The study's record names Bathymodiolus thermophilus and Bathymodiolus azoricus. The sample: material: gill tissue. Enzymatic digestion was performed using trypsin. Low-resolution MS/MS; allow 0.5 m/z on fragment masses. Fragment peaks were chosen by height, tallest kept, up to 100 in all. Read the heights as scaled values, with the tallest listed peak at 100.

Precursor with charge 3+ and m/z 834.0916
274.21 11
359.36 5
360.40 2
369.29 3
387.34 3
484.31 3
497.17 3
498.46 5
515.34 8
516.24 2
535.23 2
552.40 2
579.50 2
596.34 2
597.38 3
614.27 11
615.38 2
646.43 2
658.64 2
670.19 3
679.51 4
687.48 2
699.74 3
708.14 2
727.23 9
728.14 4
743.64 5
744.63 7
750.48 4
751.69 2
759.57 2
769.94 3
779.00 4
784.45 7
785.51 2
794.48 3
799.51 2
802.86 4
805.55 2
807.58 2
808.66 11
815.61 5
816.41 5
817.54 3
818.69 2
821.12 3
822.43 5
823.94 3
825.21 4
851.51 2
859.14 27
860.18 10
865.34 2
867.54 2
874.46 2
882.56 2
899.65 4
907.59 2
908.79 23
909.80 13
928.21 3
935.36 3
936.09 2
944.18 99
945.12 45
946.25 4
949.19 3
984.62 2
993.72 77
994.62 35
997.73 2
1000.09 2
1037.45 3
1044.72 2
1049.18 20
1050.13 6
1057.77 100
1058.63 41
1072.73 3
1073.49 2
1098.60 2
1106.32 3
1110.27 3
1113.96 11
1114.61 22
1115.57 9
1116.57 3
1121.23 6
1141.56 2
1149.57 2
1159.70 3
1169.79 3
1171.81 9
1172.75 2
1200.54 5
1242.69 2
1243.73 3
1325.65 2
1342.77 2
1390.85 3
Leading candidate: TGDIQVAVTEIQSHDFIQEEIK
Probability: 99%
Other candidates: none in contention
Modified residues: none
Molecular formula: C109H174N28O39
Bonds covered: 13 of 21
Observed mass: 2499.253 Da
Order not shown by the fragments: T1-G2, E10-I11, Q12-S13, H14-F16, Q18-E20, I21-K22
Annotation:
- 274.21: b3
- 387.34: b4
- 515.34: b5
- 516.24: b5 isotope
- 597.38: b6-NH3
- 614.27: b6
- 615.38: b6 isotope
- 646.43: y5
- 687.48: y11++
- 759.57: y6
- 784.45: b8
- 785.51: b8 isotope
- 808.66: y13++
- 859.14: y14++
- 867.54: b9-H2O
- 908.79: y15++
- 928.21: b17++
- 944.18: y16++
- 993.72: y17++
- 1057.77: y18++
- 1113.96: y19++
- 1121.23: b20++
- 1171.81: y20++
- 1342.77: b13